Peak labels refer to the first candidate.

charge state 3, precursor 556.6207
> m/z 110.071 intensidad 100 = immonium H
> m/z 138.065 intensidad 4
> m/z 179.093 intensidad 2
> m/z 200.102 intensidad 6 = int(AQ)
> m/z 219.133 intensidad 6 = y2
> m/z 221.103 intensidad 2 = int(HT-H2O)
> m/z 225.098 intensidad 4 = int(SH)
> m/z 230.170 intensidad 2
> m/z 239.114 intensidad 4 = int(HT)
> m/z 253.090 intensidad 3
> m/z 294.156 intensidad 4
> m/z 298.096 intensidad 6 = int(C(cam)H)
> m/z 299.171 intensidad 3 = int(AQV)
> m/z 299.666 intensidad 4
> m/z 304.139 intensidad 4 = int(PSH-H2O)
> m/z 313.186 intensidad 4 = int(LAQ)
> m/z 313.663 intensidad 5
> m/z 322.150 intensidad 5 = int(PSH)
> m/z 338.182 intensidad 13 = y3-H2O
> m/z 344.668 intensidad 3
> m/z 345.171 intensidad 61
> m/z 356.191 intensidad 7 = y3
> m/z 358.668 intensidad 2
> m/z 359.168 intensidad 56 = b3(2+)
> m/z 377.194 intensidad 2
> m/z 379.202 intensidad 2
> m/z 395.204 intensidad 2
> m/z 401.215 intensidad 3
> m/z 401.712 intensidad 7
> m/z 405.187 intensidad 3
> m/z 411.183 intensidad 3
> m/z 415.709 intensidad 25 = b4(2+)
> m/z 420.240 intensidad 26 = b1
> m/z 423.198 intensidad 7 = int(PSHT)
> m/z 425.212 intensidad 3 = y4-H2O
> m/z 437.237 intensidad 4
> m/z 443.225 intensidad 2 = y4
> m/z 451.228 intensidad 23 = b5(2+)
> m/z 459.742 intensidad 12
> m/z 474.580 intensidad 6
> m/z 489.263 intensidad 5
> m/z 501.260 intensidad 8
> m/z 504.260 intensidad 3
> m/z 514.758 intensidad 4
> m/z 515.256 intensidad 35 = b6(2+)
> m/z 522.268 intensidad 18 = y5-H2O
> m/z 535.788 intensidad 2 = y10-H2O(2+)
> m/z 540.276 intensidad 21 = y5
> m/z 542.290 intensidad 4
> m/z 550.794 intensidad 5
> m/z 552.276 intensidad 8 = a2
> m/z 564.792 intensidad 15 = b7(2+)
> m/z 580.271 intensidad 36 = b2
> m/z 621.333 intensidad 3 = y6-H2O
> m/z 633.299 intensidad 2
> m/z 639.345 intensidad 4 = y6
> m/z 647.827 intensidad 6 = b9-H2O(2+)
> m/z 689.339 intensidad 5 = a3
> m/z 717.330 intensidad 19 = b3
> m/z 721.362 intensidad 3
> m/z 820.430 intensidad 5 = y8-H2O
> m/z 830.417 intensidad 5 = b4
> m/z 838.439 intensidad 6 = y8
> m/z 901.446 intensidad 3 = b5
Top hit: (tmtpro)-DC(cam)HLAQVPSHTV
ID confidence: secure
Alternatives: n/a
Mods: a TMTpro tag on the N-terminus and carbamidomethylation on C2; Calculated monoisotopic mass: 1666.8422 Da; Precursor mass error: -1.1 ppm; Source protein: Serotransferrin (TF, P02787); Organism: Homo sapiens; Residues the ladder does not order: T11-V12

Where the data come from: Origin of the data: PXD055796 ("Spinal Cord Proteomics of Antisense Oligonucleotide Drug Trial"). Organism: Homo sapiens. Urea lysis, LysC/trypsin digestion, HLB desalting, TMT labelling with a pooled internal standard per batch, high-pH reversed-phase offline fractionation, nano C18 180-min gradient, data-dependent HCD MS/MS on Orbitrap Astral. Enzymatic digestion was performed using trypsin. The spectra come from Orbitrap Astral, and fragmentation was by HCD.